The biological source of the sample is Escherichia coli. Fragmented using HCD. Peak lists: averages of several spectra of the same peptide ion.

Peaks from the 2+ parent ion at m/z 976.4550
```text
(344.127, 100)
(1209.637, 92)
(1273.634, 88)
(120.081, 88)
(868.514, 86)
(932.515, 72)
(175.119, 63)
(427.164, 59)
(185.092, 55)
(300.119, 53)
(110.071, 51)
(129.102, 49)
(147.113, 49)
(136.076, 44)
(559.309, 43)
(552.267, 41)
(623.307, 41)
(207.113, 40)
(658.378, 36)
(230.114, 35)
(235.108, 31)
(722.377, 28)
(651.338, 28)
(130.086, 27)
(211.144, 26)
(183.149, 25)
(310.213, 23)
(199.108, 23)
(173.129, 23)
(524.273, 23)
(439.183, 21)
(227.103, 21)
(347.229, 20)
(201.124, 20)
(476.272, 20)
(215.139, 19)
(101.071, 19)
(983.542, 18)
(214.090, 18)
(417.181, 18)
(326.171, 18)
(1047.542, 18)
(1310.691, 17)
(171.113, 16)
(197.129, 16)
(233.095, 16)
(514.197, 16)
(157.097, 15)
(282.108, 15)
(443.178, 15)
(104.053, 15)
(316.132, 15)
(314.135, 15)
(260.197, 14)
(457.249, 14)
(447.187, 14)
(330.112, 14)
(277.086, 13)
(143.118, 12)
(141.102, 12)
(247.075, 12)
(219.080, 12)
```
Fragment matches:
- Imm-M, 104.053
- Imm-F, 120.081
- y1-H2O, 129.102
- y1-NH3, 130.086
- y1, 147.113
- a2, 207.113
- b2, 235.108
- y2, 260.197
- internal SPD-H2O, 282.108
- internal SPD, 300.119
- internal PIV, 310.213
- internal DPI, 326.171
- internal PDM, 344.127
- y3, 347.229
- internal PEDP, 439.183
- internal TPED, 443.178
- b4, 447.187
- internal PIVM(+15.99), 457.249
- y4, 476.272
- y9²⁺, 524.273
- internal PEDPI, 552.267
- y5-CH4SO, 559.309
- y5, 623.307
- internal PEDPIV, 651.338
- y6-CH4SO, 658.378
- y6, 722.377
- y8-CH4SO, 868.514
- y8, 932.515
- y9-CH4SO, 983.542
- y9, 1047.542
- y11-CH4SO, 1209.637
- y11, 1273.634
- y12-CH4SO, 1310.691
Proposed peptides:
* FSPDMTPEDPIVM(+15.99)ESIK | 99%
Modified residues: oxidation on M13 | Calculated mass: 1950.8955 Da | Share of listed intensity explained: 64% | Bond coverage: 11 of 16 | Protein's organism: Escherichia coli | Order not shown by the fragments: F1-S2, P3-D4, M5-T6, P7-E8, P10-I11